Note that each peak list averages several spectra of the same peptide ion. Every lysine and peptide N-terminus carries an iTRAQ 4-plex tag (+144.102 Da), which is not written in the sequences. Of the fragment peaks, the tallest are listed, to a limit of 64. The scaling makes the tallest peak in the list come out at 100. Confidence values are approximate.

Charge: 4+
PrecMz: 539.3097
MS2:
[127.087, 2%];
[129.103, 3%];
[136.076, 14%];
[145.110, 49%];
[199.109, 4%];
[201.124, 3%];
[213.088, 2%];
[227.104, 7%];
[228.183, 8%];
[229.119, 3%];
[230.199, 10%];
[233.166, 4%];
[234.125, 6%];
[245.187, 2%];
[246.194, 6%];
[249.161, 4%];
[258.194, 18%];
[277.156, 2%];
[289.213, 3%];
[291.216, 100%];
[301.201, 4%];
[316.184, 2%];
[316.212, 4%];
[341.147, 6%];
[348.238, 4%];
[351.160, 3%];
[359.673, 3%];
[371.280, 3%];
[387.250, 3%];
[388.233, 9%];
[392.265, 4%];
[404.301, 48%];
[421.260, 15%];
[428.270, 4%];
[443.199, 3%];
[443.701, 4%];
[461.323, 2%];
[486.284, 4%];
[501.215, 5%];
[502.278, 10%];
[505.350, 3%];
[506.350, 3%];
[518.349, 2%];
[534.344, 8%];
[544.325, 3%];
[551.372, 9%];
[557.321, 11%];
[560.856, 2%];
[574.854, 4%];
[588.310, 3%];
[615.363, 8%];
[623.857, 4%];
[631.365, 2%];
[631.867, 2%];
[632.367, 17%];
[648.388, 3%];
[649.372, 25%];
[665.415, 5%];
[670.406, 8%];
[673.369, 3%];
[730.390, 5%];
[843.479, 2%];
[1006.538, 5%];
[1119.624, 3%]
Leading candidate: IYIDLNKDPENFLK
Match confidence: firm, 99%
Mods: only the fixed ones
Chemical formula: C92[13C]9H160N21[15N]3O27
Monoisotopic mass: 2153.2098 Da
Share of listed intensity explained: 75%
Cleavages seen: 10 of 13
Order not fixed by the main ion series: L5-K7, P9-E10
Peak labels: immonium Y at 136.076 | intact tag at 145.110 | int PE-CO at 199.109 | int ID-CO at 201.124 | int DP at 213.088 | int PE at 227.104 | int ID at 229.119 | a1 at 230.199 | int YI-CO at 249.161 | b1 at 258.194 | int YI at 277.156 | y1 at 291.216 | int PEN at 341.147 | int NK at 387.250 | int KD at 388.233 | y2 at 404.301 | b2 at 421.260 | int NKD at 502.278 | a3 at 506.350 | b3 at 534.344 | y3 at 551.372 | b7^2+ at 574.854 | int DLNK at 615.363 | b8-NH3^2+ at 623.857 | b4-H2O at 631.365 | b8^2+ at 632.367 | y4-NH3 at 648.388 | b4 at 649.372 | y4 at 665.415 | y7 at 1006.538

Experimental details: Species of origin: Plasmodium falciparum. The experiment used HCD for fragmentation.